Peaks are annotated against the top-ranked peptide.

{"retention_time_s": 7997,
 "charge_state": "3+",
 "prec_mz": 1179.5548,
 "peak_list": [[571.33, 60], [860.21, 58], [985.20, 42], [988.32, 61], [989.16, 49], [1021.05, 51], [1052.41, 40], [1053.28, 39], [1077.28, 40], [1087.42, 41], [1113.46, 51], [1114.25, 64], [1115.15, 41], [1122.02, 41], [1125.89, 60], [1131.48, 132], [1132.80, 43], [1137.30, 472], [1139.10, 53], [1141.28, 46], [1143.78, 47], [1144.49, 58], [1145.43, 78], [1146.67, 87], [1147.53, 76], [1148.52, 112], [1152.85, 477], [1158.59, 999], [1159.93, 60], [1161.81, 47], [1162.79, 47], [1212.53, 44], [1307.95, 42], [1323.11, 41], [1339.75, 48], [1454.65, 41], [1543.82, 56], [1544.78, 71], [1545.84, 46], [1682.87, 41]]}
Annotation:
* 571.33 = b3
* 860.21 = y7
* 1052.41 = b16²⁺
* 1114.25 = b8
* 1115.15 = b8+i
* 1543.82 = b12
Match: [+229.1629]-IIDEEGVESINDM[+15.9949]FHENAM[+15.9949]LQTENNNLR
Assignment confidence: 90%
Monoisotopic mass: 3535.6398 Da
Mass error: +0.8 ppm
Matched intensity: 8%
Bonds covered: 5 of 27
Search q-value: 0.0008
Neutral mass: 3535.643 Da
Stretches of unproven order: I1-D3, E4-E8, S9-D12, M13-E16, N17-Q21, T22-R28

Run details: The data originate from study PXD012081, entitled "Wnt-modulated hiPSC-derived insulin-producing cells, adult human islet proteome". Sample: Homo sapiens. Sample conditions: run type: fraction series; material: hiPSC-derived pancreatic endocrine cells and adult pancreatic islets (mixed in TMT pool); extract: basic pH reversed-phase peptide fraction. The peptides result from digestion with trypsin. Instrument: Orbitrap Fusion, CID. Fragments were measured at unit resolution, so match them within 0.5 m/z.